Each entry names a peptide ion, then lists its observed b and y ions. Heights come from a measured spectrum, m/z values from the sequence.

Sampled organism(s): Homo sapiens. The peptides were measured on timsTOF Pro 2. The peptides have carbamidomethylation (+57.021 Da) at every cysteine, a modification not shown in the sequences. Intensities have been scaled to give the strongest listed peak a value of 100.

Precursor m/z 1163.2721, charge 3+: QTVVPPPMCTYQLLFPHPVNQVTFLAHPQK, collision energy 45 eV
230.114 98 <b2>
329.182 100 <b3>
428.250 66 <b4>
509.283 58 <y4>
525.303 74 <b5>
1324.672 90 <b23^2>
1580.317 68 <y27^2>

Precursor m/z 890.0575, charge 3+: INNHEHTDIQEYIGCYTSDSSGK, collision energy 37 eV
481.210 100 <b8^2>
537.752 53 <b9^2>
580.257 49 <y6>
587.756 53 <y11^2>
601.781 86 <b10^2>
608.279 47 <b5>
666.302 89 <b11^2>
681.305 24 <y7>
745.338 49 <b6>
747.834 67 <b12^2>
804.376 68 <b13^2>
832.887 5 <b14^2>
844.368 25 <y8>
912.902 22 <b15^2>
961.412 49 <b8>
1004.399 46 <y9>
1061.420 93 <y10>
1174.505 45 <y11>
1331.597 52 <b11>
1337.568 35 <y12>

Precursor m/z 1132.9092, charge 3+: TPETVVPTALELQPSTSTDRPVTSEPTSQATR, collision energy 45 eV
429.198 14 <b4>
528.266 28 <b5>
627.335 100 <b6>
760.395 11 <y7>
825.435 18 <b8>
1009.493 63 <y19^2>
1009.556 6 <b10>
1130.064 33 <y21^2>
1385.696 22 <y26^2>
1429.739 23 <y13>
1435.230 29 <y27^2>

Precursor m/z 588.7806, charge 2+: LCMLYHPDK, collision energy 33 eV
262.140 30 <y2>
274.122 46 <b2>
359.193 58 <y3>
405.162 40 <b3>
496.251 44 <y4>
518.247 26 <b4>
659.315 37 <y5>
681.310 31 <b5>
772.399 61 <y6>
818.369 17 <b6>
903.439 100 <y7>
915.422 14 <b7>
1030.448 3 <b8>
1063.470 21 <y8>

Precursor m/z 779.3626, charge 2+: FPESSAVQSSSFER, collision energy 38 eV
461.203 45 <b4>
538.262 35 <y4>
619.272 26 <b6>
625.294 31 <y5>
712.326 60 <y6>
718.341 62 <b7>
840.385 54 <y7>
846.399 43 <b8>
933.431 43 <b9>
939.453 100 <y8>
1010.490 57 <y9>
1097.522 45 <y10>
1184.554 48 <y11>
1313.597 69 <y12>
1410.650 22 <y13>